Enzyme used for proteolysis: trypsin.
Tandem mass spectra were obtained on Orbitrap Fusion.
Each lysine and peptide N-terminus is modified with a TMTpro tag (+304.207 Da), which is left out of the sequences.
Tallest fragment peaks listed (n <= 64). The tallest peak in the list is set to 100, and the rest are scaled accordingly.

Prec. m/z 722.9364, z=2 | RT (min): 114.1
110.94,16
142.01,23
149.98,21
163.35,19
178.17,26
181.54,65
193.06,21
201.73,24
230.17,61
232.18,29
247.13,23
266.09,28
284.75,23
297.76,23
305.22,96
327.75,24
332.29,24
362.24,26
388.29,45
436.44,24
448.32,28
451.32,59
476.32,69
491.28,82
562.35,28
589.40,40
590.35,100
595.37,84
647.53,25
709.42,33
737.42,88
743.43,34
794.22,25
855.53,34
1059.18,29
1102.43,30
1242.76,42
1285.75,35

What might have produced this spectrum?
1. GEVFIGSK	99%

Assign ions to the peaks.
305.22 -> whole tag, 362.24 -> b_1, 451.32 -> y_1, 491.28 -> b_2, 562.35 -> a_3, 590.35 -> b_3, 595.37 -> y_3, 709.42 -> a_4, 737.42 -> b_4, 855.53 -> y_5